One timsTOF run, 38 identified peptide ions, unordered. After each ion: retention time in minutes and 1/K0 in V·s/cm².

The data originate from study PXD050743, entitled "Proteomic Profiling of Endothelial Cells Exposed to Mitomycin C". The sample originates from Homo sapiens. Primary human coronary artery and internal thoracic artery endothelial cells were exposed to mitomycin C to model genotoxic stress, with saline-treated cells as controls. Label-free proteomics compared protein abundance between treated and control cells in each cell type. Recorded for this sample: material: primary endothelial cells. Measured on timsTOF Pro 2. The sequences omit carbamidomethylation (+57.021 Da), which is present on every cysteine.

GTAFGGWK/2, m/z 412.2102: 20.9 min, 1/K0 0.745
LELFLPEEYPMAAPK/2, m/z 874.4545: 56.0 min, 1/K0 1.100
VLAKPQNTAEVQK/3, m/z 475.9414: 8.9 min, 1/K0 0.848
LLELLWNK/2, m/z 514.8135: 50.6 min, 1/K0 0.832
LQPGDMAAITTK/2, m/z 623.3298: 25.4 min, 1/K0 0.916
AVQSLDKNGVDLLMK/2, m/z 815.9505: 33.9 min, 1/K0 1.074
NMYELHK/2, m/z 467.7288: 10.8 min, 1/K0 0.773
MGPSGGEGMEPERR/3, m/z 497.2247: 9.9 min, 1/K0 0.788
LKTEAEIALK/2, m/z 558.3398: 17.9 min, 1/K0 0.881
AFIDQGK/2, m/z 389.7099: 11.6 min, 1/K0 0.724
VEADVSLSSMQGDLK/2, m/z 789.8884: 33.7 min, 1/K0 1.019
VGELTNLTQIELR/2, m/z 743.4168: 45.7 min, 1/K0 1.007
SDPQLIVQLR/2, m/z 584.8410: 35.5 min, 1/K0 0.884
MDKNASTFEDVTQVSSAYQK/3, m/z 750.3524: 28.1 min, 1/K0 0.908
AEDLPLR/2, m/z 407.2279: 17.8 min, 1/K0 0.785
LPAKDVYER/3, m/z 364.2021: 10.2 min, 1/K0 0.731
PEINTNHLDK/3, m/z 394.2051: 10.1 min, 1/K0 0.722
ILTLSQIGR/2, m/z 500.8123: 33.1 min, 1/K0 0.825
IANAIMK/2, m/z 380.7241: 13.7 min, 1/K0 0.715
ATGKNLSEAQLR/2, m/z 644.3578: 10.1 min, 1/K0 0.953
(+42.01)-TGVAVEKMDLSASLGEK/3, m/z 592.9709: 23.4 min, 1/K0 0.836
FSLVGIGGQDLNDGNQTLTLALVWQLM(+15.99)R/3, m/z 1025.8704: 62.6 min, 1/K0 1.190
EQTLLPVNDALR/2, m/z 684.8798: 38.9 min, 1/K0 0.946
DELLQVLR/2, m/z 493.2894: 40.7 min, 1/K0 0.830
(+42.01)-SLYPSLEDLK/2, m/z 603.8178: 50.6 min, 1/K0 0.919
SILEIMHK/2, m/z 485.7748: 27.6 min, 1/K0 0.819
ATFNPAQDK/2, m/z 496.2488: 10.9 min, 1/K0 0.810
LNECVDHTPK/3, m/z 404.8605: 7.9 min, 1/K0 0.719
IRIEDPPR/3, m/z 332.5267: 12.4 min, 1/K0 0.695
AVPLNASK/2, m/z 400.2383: 9.7 min, 1/K0 0.735
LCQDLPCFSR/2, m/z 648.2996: 27.8 min, 1/K0 0.912
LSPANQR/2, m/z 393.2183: 6.0 min, 1/K0 0.718
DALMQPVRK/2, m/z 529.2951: 12.6 min, 1/K0 0.849
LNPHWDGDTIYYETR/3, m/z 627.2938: 30.2 min, 1/K0 0.824
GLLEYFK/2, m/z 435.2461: 41.6 min, 1/K0 0.775
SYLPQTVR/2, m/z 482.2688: 18.3 min, 1/K0 0.820
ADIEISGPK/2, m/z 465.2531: 16.8 min, 1/K0 0.781
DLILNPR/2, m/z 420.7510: 25.0 min, 1/K0 0.802